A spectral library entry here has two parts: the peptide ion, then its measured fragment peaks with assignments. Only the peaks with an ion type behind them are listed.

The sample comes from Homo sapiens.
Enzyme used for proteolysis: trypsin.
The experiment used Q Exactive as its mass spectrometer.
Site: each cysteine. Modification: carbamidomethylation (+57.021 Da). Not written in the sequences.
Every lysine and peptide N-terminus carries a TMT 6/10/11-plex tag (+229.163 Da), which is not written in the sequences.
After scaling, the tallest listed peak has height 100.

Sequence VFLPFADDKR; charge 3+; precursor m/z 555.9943
- 112.087|2 [imm(R-NH3)]
- 120.081|6 [imm(F)]
- 175.119|15 [y1]
- 217.132|2 [internal-PF-CO]
- 230.169|31 [cleaved tag]
- 245.128|3 [internal-PF]
- 266.691|100 [y2 2+]
- 301.243|10 [a1]
- 324.204|38 [y3 2+]
- 329.237|19 [b1]
- 476.305|32 [b2]
- 532.375|10 [y2]
- 539.296|22 [y7 2+]
- 589.389|49 [b3]
- 595.837|8 [y8 2+]
- 669.371|22 [y9 2+]
- 833.505|7 [b5]
- 1019.567|9 [b7]
- 1077.585|22 [y7]
- 1134.599|16 [b8]
Posterior probability: 0.99